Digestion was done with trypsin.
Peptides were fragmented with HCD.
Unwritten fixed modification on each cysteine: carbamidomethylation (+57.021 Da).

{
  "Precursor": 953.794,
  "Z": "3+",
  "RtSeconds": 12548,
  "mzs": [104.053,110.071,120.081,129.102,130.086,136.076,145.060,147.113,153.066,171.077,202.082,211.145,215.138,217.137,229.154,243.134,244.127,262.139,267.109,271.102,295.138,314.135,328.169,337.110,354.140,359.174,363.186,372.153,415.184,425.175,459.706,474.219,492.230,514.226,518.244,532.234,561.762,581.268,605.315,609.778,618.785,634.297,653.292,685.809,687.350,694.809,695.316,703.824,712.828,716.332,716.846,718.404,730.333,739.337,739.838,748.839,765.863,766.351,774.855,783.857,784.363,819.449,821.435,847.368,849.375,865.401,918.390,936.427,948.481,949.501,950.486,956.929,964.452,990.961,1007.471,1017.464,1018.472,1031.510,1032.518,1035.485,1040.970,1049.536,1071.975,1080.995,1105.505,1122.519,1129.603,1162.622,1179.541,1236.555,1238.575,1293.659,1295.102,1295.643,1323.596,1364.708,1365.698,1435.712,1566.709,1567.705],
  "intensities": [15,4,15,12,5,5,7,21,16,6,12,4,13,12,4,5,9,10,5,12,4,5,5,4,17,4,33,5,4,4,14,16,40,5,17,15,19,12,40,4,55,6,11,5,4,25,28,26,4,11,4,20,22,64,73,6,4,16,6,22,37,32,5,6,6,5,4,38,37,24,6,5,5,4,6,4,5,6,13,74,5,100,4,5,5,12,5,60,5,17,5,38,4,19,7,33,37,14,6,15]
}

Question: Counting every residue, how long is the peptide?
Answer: Number of residues: 30.

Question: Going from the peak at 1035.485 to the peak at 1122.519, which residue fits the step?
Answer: The gap comes to 87.034. The residue that fits is serine (S), residue mass 87.032.

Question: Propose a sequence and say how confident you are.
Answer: {"APGFGGFGSSAVSGGSTAAMITETIIETDK": "confident, 98%"}

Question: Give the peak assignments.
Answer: imm(M) at 104.053 | imm(F) at 120.081 | y(1)-H2O at 129.102 | y(1)-NH3 at 130.086 | int. GS at 145.060 | y(1) at 147.113 | int. SGG at 202.082 | int. IT at 215.138 | int. IE at 243.134 | y(2)-H2O at 244.127 | y(2) at 262.139 | int. PGFG at 359.174 | y(3) at 363.186 | y(4)-H2O at 474.219 | y(4) at 492.230 | y(5) at 605.315 | b(7) at 634.297 | y(6) at 718.404 | y(7) at 819.449 | b(10)-H2O at 847.368 | b(11) at 936.427 | y(8) at 948.481 | b(12)-H2O at 1017.464 | b(12)-H2O M+1 at 1018.472 | y(9)-H2O at 1031.510 | y(9)-NH3 at 1032.518 | b(12) at 1035.485 | y(9) at 1049.536 | b(13) at 1122.519 | y(10) at 1162.622 | b(14) at 1179.541 | b(15) at 1236.555 | y(11) at 1293.659 | b(16) at 1323.596 | y(12) at 1364.708 | y(13) at 1435.712 | b(19) at 1566.709

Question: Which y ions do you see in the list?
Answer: y1, y2, y3, y4, y5, y6, y7, y8, y9, y10, y11, y12 and y13.

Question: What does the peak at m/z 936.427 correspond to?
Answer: At m/z 936.427: b(11), corresponding to the first 11 residues (APGFGGFGSSA), charge 1+.